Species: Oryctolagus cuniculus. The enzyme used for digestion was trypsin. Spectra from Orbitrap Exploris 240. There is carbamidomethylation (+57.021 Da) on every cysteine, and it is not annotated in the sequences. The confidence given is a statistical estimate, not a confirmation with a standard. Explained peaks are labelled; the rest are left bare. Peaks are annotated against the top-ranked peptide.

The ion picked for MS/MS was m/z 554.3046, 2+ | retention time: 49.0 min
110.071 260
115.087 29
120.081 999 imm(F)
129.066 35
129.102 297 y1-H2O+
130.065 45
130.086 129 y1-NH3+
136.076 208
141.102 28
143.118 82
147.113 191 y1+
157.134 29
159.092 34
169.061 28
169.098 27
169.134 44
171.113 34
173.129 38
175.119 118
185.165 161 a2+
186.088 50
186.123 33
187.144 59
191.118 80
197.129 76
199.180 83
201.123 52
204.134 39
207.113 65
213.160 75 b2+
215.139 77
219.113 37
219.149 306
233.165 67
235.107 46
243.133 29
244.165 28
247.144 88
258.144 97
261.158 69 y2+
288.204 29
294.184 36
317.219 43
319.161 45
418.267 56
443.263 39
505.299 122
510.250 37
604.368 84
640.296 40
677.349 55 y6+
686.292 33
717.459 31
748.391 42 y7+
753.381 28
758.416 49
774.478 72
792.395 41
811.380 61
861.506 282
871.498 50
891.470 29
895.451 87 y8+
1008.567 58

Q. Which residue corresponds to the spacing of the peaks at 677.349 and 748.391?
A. Taking the difference yields 71.042, in agreement with alanine (A), residue mass 71.037.

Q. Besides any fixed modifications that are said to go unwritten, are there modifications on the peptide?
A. Negative.

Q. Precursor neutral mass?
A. The value is 1106.595 Da, the product of (m/z − 1.00728) and 2.

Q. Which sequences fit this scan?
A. VLFASLTDNK
Certainty: firm